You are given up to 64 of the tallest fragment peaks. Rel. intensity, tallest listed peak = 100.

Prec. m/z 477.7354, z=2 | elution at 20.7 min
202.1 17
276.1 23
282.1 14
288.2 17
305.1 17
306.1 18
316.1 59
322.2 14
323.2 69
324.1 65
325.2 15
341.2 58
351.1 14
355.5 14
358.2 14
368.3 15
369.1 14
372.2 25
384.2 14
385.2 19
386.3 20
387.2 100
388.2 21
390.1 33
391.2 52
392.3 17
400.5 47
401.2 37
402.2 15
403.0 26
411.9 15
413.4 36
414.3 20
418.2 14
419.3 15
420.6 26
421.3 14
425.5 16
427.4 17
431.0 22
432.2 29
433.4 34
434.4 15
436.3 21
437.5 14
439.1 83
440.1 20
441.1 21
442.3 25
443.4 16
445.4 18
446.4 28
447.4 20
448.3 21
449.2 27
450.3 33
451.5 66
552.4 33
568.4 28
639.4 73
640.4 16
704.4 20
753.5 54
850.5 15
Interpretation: NSNSLYTR [firm]
Precursor mass error: -0.4 ppm; Protein: Putative cytochrome b-domain protein (C4B63_34g372, A0A2V2VBH8); Organism: Trypanosoma cruzi; Order not shown by the fragments: N1-S2, T7-R8
Ion assignments:
b2 202.1
y2 276.1
a3 288.2
b3 316.1
b4-H2O 385.2
b4 403.0
y3 439.1
y3 13C 440.1
y4 552.4
y5 639.4
y5 13C 640.4
y6 753.5

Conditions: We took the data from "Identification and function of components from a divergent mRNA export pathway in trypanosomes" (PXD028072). Organism: Trypanosoma cruzi Dm28c. Sample conditions: strain: Dm28c; treatment: pull-down bait TceIF4AIII. The digestion used trypsin. Measured on LTQ Orbitrap XL ETD. Fragment m/z values are accurate only to about 0.5.